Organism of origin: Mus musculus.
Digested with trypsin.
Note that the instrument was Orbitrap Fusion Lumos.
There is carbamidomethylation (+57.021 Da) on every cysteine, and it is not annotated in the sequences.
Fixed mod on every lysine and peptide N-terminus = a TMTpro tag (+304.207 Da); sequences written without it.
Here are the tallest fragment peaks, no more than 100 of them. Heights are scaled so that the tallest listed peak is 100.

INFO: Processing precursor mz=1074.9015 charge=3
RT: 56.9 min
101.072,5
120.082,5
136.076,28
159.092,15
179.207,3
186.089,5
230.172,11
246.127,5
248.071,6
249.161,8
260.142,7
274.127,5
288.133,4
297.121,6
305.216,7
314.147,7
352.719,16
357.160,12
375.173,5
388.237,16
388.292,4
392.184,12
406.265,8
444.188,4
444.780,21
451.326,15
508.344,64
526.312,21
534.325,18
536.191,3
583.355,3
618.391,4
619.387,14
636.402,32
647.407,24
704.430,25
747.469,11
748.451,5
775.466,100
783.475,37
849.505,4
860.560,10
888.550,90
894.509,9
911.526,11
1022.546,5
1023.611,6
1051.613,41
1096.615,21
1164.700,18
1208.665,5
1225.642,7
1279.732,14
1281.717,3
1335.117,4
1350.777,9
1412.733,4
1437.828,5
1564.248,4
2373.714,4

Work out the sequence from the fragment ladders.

The 3+ precursor ion, m/z 1074.9015, has neutral mass 3221.683 Da.

y series from the C-terminal end, starting value H2O + H+ (19.018):
y1 451.326: +432.308 = K(+304.21)
y2 508.344: +57.018 = G
y3 636.402: +128.058 = Q
y4 783.475: +147.073 = F
y5 911.526: +128.051 = Q
y7 1096.615: +185.089 = a gap, perhaps A + N, or G + Q
y8 1225.642: +129.027 = E
From the end of the y ladder to the whole peptide (MH+): 1997.05 = an unassigned stretch

b series, read from the N-terminus, starting from a proton (1.007):
b1 406.265: +405.258 = T with the terminal +304.21
b2 534.325: +128.060 = Q
b3 647.407: +113.082 = L/I
b4 704.430: +57.023 = G
b5 775.466: +71.036 = A
b6 888.550: +113.084 = L/I
b7 1051.613: +163.063 = Y
b8 1164.700: +113.087 = L/I
b9 1279.732: +115.032 = D
b10 1350.777: +71.045 = A

Across the two ladders, b 1350.777 to the complement of y 1225.642: 647.28 = an unassigned stretch

Sequence with mass gaps: TQLGALYLDA{647.28}E{185.089}QFQGK. L is written for L/I.

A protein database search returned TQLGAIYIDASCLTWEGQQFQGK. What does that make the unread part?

Gap 647.28 -> SC[Carbamidomethyl]LTW (647.274)
Gap 185.089 -> GQ (185.080)
The whole peptide comes to 3221.668 Da, against 3221.683 measured.

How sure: secure, 99%
Fragment matches:
451.326	y1 +K
508.344	y2 +G
636.402	y3 +Q
783.475	y4 +F
911.526	y5 +Q
1096.615	y7 +GQ
1225.642	y8 +E
406.265	b1 +T
534.325	b2 +Q
647.407	b3 +L
704.430	b4 +G
775.466	b5 +A
888.550	b6 +I
1051.613	b7 +Y
1164.700	b8 +I
1279.732	b9 +D
1350.777	b10 +A
618.391	y3-18
894.509	y5-17
747.469	a5
860.560	a6
186.089	internal GQ
248.071	internal SC
314.147	internal GQQ
357.160	internal CLT-18
375.173	internal CLT
392.184	internal YID
101.072	imm(Q)
120.082	imm(F)
136.076	imm(Y)
159.092	imm(W)
305.216	cleaved tag